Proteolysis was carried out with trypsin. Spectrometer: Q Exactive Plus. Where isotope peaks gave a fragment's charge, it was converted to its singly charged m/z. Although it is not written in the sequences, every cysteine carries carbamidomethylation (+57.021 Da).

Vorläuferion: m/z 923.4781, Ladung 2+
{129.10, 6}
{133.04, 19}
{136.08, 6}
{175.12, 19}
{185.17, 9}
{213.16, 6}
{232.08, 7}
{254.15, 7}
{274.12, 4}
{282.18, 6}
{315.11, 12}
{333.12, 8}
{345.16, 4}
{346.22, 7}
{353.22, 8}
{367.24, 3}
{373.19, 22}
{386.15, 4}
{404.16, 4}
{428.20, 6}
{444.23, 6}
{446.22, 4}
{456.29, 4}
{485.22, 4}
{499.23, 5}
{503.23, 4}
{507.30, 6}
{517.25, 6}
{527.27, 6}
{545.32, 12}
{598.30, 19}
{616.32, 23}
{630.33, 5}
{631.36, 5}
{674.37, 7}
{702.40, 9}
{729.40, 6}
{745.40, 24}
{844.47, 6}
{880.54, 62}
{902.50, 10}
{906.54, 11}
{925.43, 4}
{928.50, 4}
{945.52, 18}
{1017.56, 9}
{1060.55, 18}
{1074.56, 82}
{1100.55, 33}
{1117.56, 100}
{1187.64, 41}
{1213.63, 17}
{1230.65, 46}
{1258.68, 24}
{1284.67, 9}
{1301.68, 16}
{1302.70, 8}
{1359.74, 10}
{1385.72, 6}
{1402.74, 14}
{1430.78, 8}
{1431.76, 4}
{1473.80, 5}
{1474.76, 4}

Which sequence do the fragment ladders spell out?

The neutral mass of the precursor (m/z 923.4781, 2+) is 1844.942 Da.

The y ladder begins at 19.018 (water plus a proton) and is read from the C-terminus:
y1 175.12: +156.10 = R
y2 346.22: +171.10 = K(+43.01)
y4 545.32: +199.10 = perhaps A + Q (order unknown)
y5 674.37: +129.05 = E
y6 745.40: +71.03 = A
y7 844.47: +99.07 = V
y8 945.52: +101.05 = T
y9 1060.55: +115.03 = D
y10 1117.56: +57.01 = G
y11 1230.65: +113.09 = L/I
y13 1402.74: +172.09 = perhaps A + T (order unknown)
Gap between the last y ion and the whole peptide (MH+): 443.21 = residues left unassigned

With a proton (1.007) as the starting point, the b ladder from the N-terminus reads:
b2 213.16: +212.15 = perhaps L/I + V (order unknown)
b3 373.19: +160.03 = C(+57.02)
b4 444.23: +71.04 = A
b6 616.32: +172.09 = perhaps A + T (order unknown)
b7 729.40: +113.08 = L/I

Sequence with mass gaps: <gap 212.15>CA<gap 172.09>LGDTVAE<gap 199.10>K(carb)R. Each L may be isoleucine.

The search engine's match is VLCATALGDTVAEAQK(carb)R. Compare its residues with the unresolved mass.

VL weighs 212.152, for the gap of 212.15.
TA weighs 172.085, for the gap of 172.09.
AQ weighs 199.096, for the gap of 199.10.
Calculated mass 1844.941 Da; observed 1844.942 Da.

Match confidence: 0.90
Peak labels: y10 = 1117.56, y11 = 1230.65, y10-NH3 = 1100.55, y6 = 745.40, b6 = 616.32, b3 = 373.19, y1 = 175.12, b6-H2O = 598.30, C(cam) immonium = 133.04, y9 = 1060.55, y8 = 945.52, y11-NH3 = 1213.63, b13 = 1301.68, y13 = 1402.74, internal CAT-H2O = 315.11, y4 = 545.32, a2 = 185.17, y12-NH3 = 1284.67, b13 isotope = 1302.70, internal CAT = 333.12, y2 = 346.22, internal CA = 232.08, y5 = 674.37, b7 = 729.40, y7 = 844.47, b5-H2O = 527.27, b2 = 213.16, y13-NH3 = 1385.72, b4 = 444.23, y14 = 1473.80, internal LCAT = 446.22, internal LC = 274.12, y8-NH3 = 928.50, internal CATA = 404.16, internal LCA = 345.16